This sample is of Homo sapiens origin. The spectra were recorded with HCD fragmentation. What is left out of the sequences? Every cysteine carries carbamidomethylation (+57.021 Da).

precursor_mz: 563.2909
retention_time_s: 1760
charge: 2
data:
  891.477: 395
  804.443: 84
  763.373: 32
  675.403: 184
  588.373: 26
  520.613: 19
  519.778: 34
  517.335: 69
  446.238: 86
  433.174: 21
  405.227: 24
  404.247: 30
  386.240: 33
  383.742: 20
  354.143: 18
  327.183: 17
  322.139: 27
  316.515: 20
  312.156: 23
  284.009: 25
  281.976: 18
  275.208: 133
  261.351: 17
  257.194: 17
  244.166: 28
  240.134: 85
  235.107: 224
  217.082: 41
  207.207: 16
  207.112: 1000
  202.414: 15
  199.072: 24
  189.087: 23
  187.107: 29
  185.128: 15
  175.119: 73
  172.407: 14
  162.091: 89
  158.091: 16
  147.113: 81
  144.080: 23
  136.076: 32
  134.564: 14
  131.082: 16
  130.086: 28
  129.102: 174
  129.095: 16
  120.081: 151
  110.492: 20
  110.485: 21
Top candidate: SFSESALEKK, probability 99%
Precursor mass error: -3.6 ppm | Measured neutral mass: 1124.567 Da | Order taken from the database: none
Labelled peaks:
120.081: immonium F
129.102: y1-18
130.086: y1-17
147.113: y1
185.128: int AL
189.087: int SE-28
199.072: int SE-18
207.112: a2
217.082: int SE
235.107: b2
275.208: y2
322.139: b3
386.240: y3-18
404.247: y3
433.174: b4-18
446.238: y8^2
517.335: y4
519.778: y9^2
588.373: y5
675.403: y6
804.443: y7
891.477: y8